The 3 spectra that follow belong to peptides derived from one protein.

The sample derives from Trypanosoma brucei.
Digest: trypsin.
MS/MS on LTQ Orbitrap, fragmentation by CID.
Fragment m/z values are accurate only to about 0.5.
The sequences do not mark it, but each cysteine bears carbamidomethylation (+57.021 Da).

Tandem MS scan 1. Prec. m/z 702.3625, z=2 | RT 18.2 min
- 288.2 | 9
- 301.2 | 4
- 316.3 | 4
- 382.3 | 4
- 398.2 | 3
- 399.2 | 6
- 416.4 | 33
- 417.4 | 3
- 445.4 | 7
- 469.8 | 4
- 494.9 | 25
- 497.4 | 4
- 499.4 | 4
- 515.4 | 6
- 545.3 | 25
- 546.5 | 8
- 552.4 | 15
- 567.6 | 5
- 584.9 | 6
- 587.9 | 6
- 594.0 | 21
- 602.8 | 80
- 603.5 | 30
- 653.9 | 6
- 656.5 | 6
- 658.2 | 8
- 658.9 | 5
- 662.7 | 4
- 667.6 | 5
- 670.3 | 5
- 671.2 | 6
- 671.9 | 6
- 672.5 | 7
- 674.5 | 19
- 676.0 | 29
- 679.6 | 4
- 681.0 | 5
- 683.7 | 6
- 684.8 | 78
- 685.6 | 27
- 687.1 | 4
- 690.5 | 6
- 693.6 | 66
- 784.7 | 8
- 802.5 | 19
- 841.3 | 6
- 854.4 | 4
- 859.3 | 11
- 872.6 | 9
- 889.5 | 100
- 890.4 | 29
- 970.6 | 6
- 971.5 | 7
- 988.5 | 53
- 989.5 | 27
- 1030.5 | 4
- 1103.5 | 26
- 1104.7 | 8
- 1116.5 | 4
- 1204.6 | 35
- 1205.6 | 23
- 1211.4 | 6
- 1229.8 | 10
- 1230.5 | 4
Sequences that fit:
1. AQTDVSQEEKLR	almost certain
Peak annotations: {"y(2) +LR": 288.2, "y(3) +K": 416.4, "y(4) +E": 545.3, "y(5) +E": 674.5, "y(6) +Q": 802.5, "y(7) +S": 889.5, "y(7)++": 445.4, "y(8)++ +V": 494.9, "y(9) +D": 1103.5, "y(9)++": 552.4, "y(10) +T": 1204.6, "y(10)++": 602.8, "b(3) +AQT": 301.2, "b(5) +DV": 515.4, "b(8) +SQE": 859.3, "b(10) +EK": 1116.5, "b(11) +L": 1229.8, "y(5)-H2O": 656.5, "y(7)-NH3": 872.6, "y(10)-H2O++": 594.0, "b(5)-H2O": 497.4, "b(8)-H2O": 841.3, "y(8) or b(9)": 988.5, "precursor-H2O++": 693.6, "y(3) 13C": 417.4, "y(4) 13C": 546.5, "y(7) 13C": 890.4, "y(9) 13C": 1104.7, "y(10) 13C": 1205.6}

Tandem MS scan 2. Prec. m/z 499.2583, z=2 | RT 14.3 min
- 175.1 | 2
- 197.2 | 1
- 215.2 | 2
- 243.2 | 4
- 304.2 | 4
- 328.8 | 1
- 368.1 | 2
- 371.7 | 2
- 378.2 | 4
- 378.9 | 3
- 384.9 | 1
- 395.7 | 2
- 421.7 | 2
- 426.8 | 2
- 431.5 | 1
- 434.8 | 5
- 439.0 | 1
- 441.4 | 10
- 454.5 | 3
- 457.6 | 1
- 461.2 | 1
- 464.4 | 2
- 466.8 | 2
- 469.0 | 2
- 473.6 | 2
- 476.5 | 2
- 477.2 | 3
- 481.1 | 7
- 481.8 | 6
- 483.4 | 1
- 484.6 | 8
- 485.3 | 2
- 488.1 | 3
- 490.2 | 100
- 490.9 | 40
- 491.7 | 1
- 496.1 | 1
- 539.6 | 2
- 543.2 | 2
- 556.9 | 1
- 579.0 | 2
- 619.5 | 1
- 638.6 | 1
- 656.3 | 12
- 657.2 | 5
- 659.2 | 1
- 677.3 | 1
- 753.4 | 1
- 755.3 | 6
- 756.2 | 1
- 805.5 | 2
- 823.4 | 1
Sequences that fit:
1. ELVSQHER	almost certain
Peak annotations: {"y(2) +ER": 304.2, "y(3) +H": 441.4, "y(5) +SQ": 656.3, "y(6) +V": 755.3, "y(6)++": 378.2, "y(7)++ +L": 434.8, "b(2) +EL": 243.2, "b(7)-H2O": 805.5, "a(2)": 215.2, "precursor-H2O++": 490.2, "y(5) 13C": 657.2, "y(6) 13C": 756.2}

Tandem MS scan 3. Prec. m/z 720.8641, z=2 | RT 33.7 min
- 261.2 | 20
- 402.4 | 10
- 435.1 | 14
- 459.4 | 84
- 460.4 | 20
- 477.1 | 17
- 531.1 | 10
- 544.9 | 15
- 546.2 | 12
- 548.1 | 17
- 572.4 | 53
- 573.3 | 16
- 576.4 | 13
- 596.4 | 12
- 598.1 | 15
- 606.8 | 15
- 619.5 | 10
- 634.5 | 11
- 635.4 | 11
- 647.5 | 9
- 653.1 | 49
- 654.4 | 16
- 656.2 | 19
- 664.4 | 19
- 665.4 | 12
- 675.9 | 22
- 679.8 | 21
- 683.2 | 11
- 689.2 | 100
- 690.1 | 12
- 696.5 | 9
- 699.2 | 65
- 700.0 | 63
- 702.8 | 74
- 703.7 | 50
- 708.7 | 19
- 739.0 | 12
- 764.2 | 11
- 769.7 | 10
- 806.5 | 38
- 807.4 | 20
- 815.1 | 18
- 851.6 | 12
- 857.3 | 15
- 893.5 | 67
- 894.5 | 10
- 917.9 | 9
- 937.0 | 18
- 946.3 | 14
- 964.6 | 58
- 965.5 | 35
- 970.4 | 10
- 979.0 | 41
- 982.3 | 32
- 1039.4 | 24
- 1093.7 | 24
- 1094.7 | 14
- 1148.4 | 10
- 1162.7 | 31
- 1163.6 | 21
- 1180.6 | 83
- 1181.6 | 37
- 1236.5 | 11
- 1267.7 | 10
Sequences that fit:
1. LM(ox)SEASSFLGNLR	almost certain
Peak annotations: {"y(3) +NLR": 402.4, "y(4) +G": 459.4, "y(5) +L": 572.4, "y(7) +SF": 806.5, "y(8) +S": 893.5, "y(9) +A": 964.6, "y(10) +E": 1093.7, "y(11) +S": 1180.6, "y(12)++ +M(ox)": 664.4, "b(2) +LM(ox)": 261.2, "b(6)": 635.4, "b(10)": 1039.4, "y(4) 13C": 460.4, "y(5) 13C": 573.3, "y(7) 13C": 807.4, "y(8) 13C": 894.5, "y(9) 13C": 965.5, "y(10) 13C": 1094.7, "y(11) 13C": 1181.6}

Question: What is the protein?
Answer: EF-hand domain-containing protein (Tb11.01.3960, Q382W6).

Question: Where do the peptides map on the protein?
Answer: AQTDVSQEEKLR (176-187), ELVSQHER (533-540), LMSEASSFLGNLR (563-575).

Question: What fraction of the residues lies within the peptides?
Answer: 6% of the protein: 33 of 587 residues.